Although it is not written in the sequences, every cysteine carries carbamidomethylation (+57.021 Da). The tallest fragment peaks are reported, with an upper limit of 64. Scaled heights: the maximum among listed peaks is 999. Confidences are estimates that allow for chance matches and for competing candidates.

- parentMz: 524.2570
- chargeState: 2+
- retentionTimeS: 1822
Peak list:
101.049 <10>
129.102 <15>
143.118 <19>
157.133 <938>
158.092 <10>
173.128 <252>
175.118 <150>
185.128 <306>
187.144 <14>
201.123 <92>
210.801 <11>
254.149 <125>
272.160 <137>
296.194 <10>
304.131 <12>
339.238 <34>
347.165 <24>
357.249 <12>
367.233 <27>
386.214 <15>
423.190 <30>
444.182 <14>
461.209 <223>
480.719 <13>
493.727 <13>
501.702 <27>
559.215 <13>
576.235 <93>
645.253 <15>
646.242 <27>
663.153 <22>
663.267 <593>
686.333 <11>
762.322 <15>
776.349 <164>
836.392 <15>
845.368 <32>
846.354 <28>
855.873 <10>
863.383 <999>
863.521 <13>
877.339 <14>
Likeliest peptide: AISISDNGDR
Est. probability: 0.99
Modifications: none
Molecular formula: C41H70N14O18
Calculated monoisotopic mass: 1046.4993 Da
Matched intensity: 93%
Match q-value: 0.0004
Protein: MSP domain-containing protein (AXG93_3005s1240, A0A176WLE5)
Species: Marchantia polymorpha
Marked peaks:
a2	157.133
y1-NH3	158.092
IS-CO internal	173.128
y1	175.118
b2	185.128
IS internal	201.123
b3-H2O	254.149
b3	272.160
y3	347.165
b4-H2O	367.233
y8-H2O 2+	423.190
y4-NH3	444.182
y4	461.209
y5	576.235
y6-H2O	645.253
y6-NH3	646.242
y6	663.267
y7	776.349
y8-H2O	845.368
y8-NH3	846.354
y8	863.383

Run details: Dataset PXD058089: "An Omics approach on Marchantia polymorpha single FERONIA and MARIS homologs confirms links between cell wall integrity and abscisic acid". The sample was sourced from Marchantia polymorpha. Recorded for this sample: run type: fraction series; material: thallus with rhizoids; pooled conditions: Tak-1, Tak-2, Mpfer-1, Mpmri-1; extract: strong cation exchange fractionation; fraction: SCX fraction 5. The protein sample was treated with trypsin for digestion. Data were collected with HCD fragmentation on Q Exactive Plus.